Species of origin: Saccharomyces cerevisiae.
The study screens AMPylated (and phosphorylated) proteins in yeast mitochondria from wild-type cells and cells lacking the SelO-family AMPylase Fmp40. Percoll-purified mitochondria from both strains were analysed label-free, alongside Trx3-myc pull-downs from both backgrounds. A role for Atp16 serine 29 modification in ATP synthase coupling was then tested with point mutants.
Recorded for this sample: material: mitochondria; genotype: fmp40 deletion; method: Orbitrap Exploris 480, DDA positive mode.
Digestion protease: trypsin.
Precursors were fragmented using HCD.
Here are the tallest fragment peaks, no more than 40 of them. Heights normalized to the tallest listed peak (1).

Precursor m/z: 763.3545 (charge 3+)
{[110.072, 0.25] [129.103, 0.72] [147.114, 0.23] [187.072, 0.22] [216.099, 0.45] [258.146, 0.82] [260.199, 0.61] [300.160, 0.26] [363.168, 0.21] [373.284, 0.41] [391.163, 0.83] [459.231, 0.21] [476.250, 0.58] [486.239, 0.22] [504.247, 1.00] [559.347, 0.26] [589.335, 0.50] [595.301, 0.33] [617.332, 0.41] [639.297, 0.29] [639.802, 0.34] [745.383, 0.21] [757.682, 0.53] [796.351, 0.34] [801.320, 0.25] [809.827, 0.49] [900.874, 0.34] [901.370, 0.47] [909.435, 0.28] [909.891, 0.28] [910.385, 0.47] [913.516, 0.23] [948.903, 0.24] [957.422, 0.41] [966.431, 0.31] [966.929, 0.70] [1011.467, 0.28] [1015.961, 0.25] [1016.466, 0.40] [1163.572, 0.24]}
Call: SGLVLSLPHGYDGQGPEHSSGR + a calcium ion in place of two protons (+37.947 Da) (site open) [40%] or anything else [60%]
Assigned peaks: 110.07 is imm. H; 258.15 is b3; 639.30 is b12^2; 639.80 is b12^2 13C; 757.68 is prec-NH3^3; 801.32 is y15-NH3^2; 809.83 is y15^2; 900.87 is y17-H2O^2; 901.37 is y17-NH3^2; 909.89 is y17^2; 910.39 is y17^2 13C; 957.42 is y18-H2O^2; 966.43 is y18^2; 966.93 is y18^2 13C; 1011.47 is y10; 1015.96 is y19^2; 1016.47 is y19^2 13C